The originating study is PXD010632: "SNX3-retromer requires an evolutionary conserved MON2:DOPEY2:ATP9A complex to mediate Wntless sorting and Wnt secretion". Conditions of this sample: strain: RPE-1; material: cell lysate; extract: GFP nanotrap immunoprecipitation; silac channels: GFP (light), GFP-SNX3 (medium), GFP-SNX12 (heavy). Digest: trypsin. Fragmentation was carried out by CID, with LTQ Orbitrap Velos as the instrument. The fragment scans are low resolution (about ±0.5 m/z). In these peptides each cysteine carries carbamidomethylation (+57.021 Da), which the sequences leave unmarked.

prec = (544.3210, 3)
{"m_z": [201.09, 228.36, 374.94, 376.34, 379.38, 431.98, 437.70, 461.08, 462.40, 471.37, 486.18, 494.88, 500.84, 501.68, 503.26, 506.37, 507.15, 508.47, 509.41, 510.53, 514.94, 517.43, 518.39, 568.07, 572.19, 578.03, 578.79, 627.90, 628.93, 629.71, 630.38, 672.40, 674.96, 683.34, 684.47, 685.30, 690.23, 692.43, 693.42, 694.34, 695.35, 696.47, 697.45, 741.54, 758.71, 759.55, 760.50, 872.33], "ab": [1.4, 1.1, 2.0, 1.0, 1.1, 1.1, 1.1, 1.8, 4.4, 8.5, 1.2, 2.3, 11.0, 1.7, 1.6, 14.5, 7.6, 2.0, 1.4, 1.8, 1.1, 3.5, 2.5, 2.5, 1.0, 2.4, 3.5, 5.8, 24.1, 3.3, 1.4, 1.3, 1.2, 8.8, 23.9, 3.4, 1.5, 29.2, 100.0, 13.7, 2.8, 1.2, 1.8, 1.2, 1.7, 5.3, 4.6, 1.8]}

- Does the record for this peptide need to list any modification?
  Yes, namely a SILAC label on K2, a heavy SILAC label on R12 and a heavy SILAC label on R13.

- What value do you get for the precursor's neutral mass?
  Taking the proton mass 1.00728 off the m/z and then multiplying by 3 gives 1629.941 Da.

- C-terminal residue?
  Residue: arginine (R).

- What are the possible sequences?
  IK[+4.0251]ETVDQVEELR[+6.0201]R[+6.0201] [99%]

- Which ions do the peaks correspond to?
  471.37 (y7^2+), 628.93 (y10^2+), 693.42 (y11^2+), 759.55 (y12^2+), 462.40 (y7-H2O^2+), 684.47 (y11-H2O^2+), 500.84 (y12-H2O^3+)

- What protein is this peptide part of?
  Cytoplasmic dynein 1 heavy chain 1 (DYNC1H1, Q14204), residues 3208 to 3220.